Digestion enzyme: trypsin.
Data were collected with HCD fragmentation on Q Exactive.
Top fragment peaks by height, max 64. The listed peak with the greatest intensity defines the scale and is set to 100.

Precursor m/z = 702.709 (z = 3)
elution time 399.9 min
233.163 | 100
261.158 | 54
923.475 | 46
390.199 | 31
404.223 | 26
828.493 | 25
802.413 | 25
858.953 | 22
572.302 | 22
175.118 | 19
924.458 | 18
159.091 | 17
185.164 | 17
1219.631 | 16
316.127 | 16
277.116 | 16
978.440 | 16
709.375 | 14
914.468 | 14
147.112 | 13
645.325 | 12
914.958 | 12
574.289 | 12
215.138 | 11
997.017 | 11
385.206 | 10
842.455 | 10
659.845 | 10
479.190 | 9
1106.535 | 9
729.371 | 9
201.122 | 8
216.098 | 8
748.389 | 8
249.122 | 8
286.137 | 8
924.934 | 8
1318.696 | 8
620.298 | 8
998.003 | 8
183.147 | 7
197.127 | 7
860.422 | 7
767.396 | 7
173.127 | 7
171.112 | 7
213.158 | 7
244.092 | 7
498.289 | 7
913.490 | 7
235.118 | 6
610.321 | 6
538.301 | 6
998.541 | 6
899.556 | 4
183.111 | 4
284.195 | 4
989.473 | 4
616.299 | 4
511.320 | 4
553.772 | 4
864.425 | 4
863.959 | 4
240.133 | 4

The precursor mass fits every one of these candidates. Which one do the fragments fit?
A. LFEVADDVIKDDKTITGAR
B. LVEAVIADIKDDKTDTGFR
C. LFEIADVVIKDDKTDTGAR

C, peptide LFEIADVVIKDDKTDTGAR. b and y ions with a match: 7 for A, 3 for B and 18 for C.

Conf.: confident, 99%
Identified fragments:
175.118	y1
185.164	internal-VI-28
213.158	internal-VI
233.163	a2
249.122	internal-FE-28
261.158	b2
277.116	internal-FE
286.137	internal-ADV
385.206	internal-ADVV
390.199	b3
404.223	y4
553.772	y10^2
610.321	y11^2
620.298	y6
659.845	y12^2
709.375	y13^2
748.389	y7
802.413	y15^2
858.953	y16^2
914.468	y17-18^2
914.958	y17-17^2
923.475	y17^2
978.440	y9
997.017	y18^2
1106.535	y10
1219.631	y11
1318.696	y12